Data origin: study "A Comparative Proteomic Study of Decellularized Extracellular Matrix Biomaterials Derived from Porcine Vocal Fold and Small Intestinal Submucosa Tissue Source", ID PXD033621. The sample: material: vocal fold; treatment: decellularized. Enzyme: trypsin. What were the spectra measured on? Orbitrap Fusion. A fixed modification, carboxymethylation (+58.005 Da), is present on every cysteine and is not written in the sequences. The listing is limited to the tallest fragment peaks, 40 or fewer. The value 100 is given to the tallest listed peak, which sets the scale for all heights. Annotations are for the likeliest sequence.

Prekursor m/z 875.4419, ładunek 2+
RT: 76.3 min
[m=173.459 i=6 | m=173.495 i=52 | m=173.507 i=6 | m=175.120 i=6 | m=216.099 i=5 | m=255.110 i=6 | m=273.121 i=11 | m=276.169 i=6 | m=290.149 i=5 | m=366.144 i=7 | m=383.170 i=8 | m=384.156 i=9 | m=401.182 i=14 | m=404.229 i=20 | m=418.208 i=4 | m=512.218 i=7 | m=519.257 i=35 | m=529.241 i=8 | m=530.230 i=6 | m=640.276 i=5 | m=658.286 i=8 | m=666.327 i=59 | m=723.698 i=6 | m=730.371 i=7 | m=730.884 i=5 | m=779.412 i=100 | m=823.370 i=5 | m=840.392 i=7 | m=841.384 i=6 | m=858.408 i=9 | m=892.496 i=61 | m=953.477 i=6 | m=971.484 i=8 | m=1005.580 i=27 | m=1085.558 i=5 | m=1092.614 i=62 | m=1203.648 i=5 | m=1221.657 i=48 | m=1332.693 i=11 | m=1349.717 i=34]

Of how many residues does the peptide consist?
Length: 16 residues.

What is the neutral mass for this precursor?
1748.869 Da; that is (m/z − 1.00728) times 2.

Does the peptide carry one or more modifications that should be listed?
Modifications to report: none.

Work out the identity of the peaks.
175.120 = y1+ | 276.169 = y2+ | 404.229 = y3+ | 519.257 = y4+ | 666.327 = y5+ | 779.412 = y6+ | 892.496 = y7+ | 1005.580 = y8+ | 1092.614 = y9+ | 1221.657 = y10+ | 1349.717 = y11+ | 216.099 = b3+ | 273.121 = b4+ | 401.182 = b5+ | 529.241 = b6+ | 658.286 = b7+ | 858.408 = b9+ | 971.484 = b10+ | 1203.648 = y10-H2O+ | 1332.693 = y11-NH3+ | 730.884 = y12-NH3++ | 255.110 = b4-H2O+ | 383.170 = b5-H2O+ | 384.156 = b5-NH3+ | 512.218 = b6-NH3+ | 640.276 = b7-H2O+ | 840.392 = b9-H2O+ | 841.384 = b9-NH3+ | 953.477 = b10-H2O+

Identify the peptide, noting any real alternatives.
GASGQQESLILFDQTR
Chance of being right: 0.99